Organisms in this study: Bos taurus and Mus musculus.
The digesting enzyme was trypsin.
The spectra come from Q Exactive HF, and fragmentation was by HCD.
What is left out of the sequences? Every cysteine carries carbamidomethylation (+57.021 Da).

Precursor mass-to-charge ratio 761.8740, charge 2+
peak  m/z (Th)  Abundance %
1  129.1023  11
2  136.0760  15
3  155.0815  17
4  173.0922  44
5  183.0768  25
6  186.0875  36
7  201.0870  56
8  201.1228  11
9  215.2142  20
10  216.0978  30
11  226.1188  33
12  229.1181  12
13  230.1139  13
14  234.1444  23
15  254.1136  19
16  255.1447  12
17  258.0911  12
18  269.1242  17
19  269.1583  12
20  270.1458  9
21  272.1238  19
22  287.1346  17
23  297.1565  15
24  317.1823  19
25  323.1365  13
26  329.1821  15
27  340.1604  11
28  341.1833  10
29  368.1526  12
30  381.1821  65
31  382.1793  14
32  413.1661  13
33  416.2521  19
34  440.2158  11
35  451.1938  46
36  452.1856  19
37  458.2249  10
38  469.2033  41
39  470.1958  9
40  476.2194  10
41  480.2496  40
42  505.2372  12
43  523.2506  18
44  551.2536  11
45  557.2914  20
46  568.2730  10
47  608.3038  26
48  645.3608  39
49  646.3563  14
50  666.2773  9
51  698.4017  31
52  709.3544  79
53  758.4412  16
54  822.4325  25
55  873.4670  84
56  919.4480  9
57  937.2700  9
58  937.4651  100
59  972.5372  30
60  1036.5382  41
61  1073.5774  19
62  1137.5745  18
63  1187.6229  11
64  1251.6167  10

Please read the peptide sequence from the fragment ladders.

The precursor's neutral mass is 1521.733 Da, given m/z 761.8740 and charge 2+.

With water plus a proton (19.018) as the starting point, the y ladder from the C-terminus reads:
y2 234.1444: +215.1266 = a gap that could be K + S
y3 381.1821: +147.0377 = M(+15.99)
y4 480.2496: +99.0675 = V
y5 608.3038: +128.0542 = Q
y6 709.3544: +101.0506 = T
y7 822.4325: +113.0781 = L/I
y8 937.4651: +115.0326 = D
y9 1036.5382: +99.0731 = V
y10 1137.5745: +101.0363 = T
y11 1251.6167: +114.0422 = N
From the last y ion to the intact peptide (MH+): 271.12 = a gap that could be D + R

Here is the b series, read from the N-terminus and starting from a proton (1.007):
b2 201.0870: +200.0797 = a gap that could be A + E
b3 272.1238: +71.0368 = A

Result: <200.0797>ANTVDLTQVM[+15.9949]<215.1266>, incomplete where a mass is shown. Leu and Ile weigh the same, so both are written L.

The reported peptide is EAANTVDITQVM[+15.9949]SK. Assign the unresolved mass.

200.0797: EA, 200.080 by calculation
215.1266: SK, 215.127 by calculation
Calculated mass 1521.734 Da; observed 1521.733 Da.

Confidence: confident, 99%
What each peak is: 129.1023 -> y1-18, 173.0922 -> a2, 183.0768 -> b2-18, 186.0875 -> int AN, 201.0870 -> b2, 201.1228 -> int TV, 216.0978 -> int NT, 229.1181 -> int DI, 230.1139 -> int TQ, 234.1444 -> y2, 254.1136 -> b3-18, 269.1242 -> int ANT-18, 272.1238 -> b3, 287.1346 -> int ANT, 317.1823 -> y3-64, 329.1821 -> int TQV, 368.1526 -> b4-18, 381.1821 -> y3, 416.2521 -> y4-64, 458.2249 -> int DITQ, 469.2033 -> b5-18, 470.1958 -> b5-17, 476.2194 -> int TQVM[+15.9949], 480.2496 -> y4, 568.2730 -> b6-18, 608.3038 -> y5, 645.3608 -> y6-64, 709.3544 -> y6, 758.4412 -> y7-64, 822.4325 -> y7, 873.4670 -> y8-64, 919.4480 -> y8-18, 937.4651 -> y8, 972.5372 -> y9-64, 1036.5382 -> y9, 1073.5774 -> y10-64, 1137.5745 -> y10, 1187.6229 -> y11-64, 1251.6167 -> y11